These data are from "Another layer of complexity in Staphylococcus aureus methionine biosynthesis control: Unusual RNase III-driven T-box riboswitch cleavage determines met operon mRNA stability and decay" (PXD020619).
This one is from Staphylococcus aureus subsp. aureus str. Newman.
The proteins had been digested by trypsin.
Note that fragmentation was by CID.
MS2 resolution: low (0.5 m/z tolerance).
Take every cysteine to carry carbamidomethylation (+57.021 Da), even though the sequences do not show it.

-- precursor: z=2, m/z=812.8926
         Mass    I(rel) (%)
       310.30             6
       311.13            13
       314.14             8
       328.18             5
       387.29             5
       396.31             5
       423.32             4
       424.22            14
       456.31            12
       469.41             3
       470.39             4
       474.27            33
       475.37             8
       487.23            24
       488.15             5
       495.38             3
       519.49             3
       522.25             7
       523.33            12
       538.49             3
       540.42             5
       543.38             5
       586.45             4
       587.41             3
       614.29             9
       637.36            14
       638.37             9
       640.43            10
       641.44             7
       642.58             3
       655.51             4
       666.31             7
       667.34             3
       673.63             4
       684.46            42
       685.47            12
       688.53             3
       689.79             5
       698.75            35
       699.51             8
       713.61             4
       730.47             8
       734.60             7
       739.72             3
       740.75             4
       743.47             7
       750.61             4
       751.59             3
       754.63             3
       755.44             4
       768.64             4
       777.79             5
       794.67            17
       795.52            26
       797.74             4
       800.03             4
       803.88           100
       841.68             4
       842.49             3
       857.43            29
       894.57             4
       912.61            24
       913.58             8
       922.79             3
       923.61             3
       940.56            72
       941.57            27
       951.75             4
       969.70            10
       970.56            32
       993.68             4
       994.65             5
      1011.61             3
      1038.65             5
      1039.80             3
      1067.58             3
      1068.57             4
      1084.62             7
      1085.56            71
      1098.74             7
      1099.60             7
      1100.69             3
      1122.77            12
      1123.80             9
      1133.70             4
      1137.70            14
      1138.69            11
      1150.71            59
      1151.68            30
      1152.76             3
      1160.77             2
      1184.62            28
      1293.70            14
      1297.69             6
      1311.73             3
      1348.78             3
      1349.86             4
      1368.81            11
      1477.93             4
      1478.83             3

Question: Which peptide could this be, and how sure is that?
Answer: QQALVDINEANDER(+10.01) (99%)

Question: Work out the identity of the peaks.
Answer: b3-H2O at 310.30, b3-NH3 at 311.13, y2 at 314.14, b3 at 328.18, b4-H2O at 423.32, b4-NH3 at 424.22, b5-H2O at 522.25, b5-NH3 at 523.33, b5 at 540.42, y5 at 614.29, b6-H2O at 637.36, y11-H2O++ at 640.43, b6 at 655.51, y6 at 743.47, b7-H2O at 750.61, b7 at 768.64, precursor-H2O++ at 803.88, y7 at 857.43, y8 at 970.56, b9-H2O at 993.68, b9-NH3 at 994.65, b9 at 1011.61, y9-H2O at 1067.58, y9-NH3 at 1068.57, y9 at 1085.56, y10 at 1184.62, b12-H2O at 1293.70, y11 at 1297.69, b12 at 1311.73, y12 at 1368.81

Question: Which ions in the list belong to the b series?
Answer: b3, b5, b6, b7, b9 and b12.

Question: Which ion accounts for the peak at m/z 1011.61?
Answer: For m/z 1011.61, the assignment is b9: the first 9 residues (QQALVDINE), charge 1+.

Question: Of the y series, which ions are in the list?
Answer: y2, y5, y6, y7, y8, y9, y10, y11 and y12.